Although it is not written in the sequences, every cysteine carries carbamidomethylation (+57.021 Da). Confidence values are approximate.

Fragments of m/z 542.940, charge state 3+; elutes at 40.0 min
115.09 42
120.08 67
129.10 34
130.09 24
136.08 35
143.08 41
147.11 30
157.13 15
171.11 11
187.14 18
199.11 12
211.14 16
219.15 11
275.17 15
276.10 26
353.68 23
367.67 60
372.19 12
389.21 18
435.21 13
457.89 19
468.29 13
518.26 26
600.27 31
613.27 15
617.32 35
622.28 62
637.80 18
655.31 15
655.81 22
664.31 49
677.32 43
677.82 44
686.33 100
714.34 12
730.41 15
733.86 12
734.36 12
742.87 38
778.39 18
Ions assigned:
- y1, 147.11
- y3, 275.17
- y4, 389.21
- y5, 518.26
- y6, 617.32
- y7, 730.41
- y11++, 637.80
- y12++, 686.33
- y12+++, 457.89
- y13++, 742.87
- y14++, 778.39
- b2, 143.08
- y1-H2O, 129.10
- y1-NH3, 130.09
- y4-NH3, 372.19
- y12-H2O++, 677.32
- y13-H2O++, 733.86
- y13-NH3++, 734.36
- a2, 115.09
- int PT-CO, 171.11
- int PT, 199.11
- int LP, 211.14
- imm. Y, 136.08
- y12-H2O++ M+1, 677.82
Candidate sequences: {"AALPTIEYLVENGAK and a calcium ion in place of two protons (+37.947 Da), position not fixed by the fragments": 0.90}
Protein match: Phosphoglycerate kinase (pgk, B5Y8I0); Protein positions: 40-54; Observed mass: 1625.798 Da

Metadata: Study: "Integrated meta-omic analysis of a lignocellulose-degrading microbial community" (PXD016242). The sample: organism: SEM1b microbial consortium (Ruminiclostridium thermocellum, Coprothermobacter proteolyticus, Methanothermobacter thermautotrophicus and others); material: cells from culture; medium: spruce cellulose medium; time: 13 h. The digest was prepared with trypsin. The mass spectrometer used was Q Exactive, with HCD as the fragmentation method.